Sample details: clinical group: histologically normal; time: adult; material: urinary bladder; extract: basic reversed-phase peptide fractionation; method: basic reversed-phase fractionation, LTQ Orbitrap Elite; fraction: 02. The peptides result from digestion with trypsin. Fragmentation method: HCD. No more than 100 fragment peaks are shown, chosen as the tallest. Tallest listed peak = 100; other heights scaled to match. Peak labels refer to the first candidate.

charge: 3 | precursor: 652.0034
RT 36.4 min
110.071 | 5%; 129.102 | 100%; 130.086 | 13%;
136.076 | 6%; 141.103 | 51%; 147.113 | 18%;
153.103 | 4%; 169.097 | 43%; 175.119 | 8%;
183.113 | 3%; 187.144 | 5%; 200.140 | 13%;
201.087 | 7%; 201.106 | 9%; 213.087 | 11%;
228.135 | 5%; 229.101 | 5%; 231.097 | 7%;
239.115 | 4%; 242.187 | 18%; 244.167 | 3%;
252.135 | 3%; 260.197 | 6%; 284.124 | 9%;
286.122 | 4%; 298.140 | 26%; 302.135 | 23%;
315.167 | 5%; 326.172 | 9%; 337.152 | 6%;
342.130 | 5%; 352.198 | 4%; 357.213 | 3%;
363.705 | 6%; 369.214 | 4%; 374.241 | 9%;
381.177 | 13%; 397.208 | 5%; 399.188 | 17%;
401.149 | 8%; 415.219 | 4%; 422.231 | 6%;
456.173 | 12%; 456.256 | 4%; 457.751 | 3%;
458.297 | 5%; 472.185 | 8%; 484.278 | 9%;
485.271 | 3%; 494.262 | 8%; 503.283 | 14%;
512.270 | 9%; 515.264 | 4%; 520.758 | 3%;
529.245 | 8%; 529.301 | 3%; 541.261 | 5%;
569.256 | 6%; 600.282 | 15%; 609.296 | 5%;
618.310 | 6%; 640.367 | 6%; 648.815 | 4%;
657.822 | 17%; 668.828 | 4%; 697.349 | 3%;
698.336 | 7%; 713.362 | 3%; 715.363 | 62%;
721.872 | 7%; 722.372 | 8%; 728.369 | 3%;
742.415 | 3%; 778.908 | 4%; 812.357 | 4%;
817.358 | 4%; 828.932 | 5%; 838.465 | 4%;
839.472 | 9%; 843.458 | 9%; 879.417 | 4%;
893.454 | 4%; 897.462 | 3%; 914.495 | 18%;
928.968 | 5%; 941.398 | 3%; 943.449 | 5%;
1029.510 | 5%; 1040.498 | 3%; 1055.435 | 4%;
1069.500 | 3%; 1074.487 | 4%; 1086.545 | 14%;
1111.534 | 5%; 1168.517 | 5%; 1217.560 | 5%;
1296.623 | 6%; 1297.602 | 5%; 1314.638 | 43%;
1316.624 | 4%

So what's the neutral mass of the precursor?
1952.988 Da, obtained as 3 × (m/z − 1.00728).

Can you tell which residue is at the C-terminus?
Lysine, symbol K.

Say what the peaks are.
147.113: y1+; 260.197: y2+; 374.241: y3+; 503.283: y4+; 618.310: y5+; 715.363: y6+; 843.458: y7+; 422.231: y7++; 914.495: y8+; 457.751: y8++; 515.264: y9++; 1086.545: y10+; 609.296: y11++; 1314.638: y12+; 657.822: y12++; 721.872: y13++; 828.932: y15++; 893.454: y16++; 928.968: y17++; 169.097: b2+; 298.140: b3+; 399.188: b4+; 512.270: b5+; 640.367: b6+; 369.214: b7++; 520.758: b10++; 129.102: y1-H2O+; 130.086: y1-NH3+; 242.187: y2-H2O+; 357.213: y3-NH3+; 485.271: y4-H2O+; 697.349: y6-H2O+; 698.336: y6-NH3+; 897.462: y8-NH3+; 1296.623: y12-H2O+; 1297.602: y12-NH3+; 648.815: y12-H2O++; 713.362: y13-NH3++; 381.177: b4-H2O+; 494.262: b5-H2O+; 141.103: a2+; 484.278: a5+; 200.140: AK internal; 201.087: AE internal; 201.106: PM-CO internal; 213.087: PD internal; 228.135: NL internal; 229.101: PM internal; 231.097: ET internal; 284.124: AET-H2O internal; 286.122: PMG internal; 302.135: AET internal; 315.167: N[Deamidated]AK internal; 342.130: PDE internal; 401.149: PMGN[Deamidated] internal; 415.219: AETL internal; 456.173: PDEN internal; 472.185: PMGN[Deamidated]A internal; 569.256: PDENL internal; 600.282: PMGN[Deamidated]AK internal; 722.372: y13++ isotope

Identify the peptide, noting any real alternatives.
PAETLKPMGN[Deamidated]AKPDENLK 0.99

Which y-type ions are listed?
y1, y2, y3, y4, y5, y6, y7, y8, y9, y10, y11, y12, y13, y15, y16 and y17.

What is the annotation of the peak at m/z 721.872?
The identity of the m/z 721.872 peak is y13++: the last 13 residues (KPMGNAKPDENLK), charge 2+.

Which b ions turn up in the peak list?
b2, b3, b4, b5, b6, b7 and b10.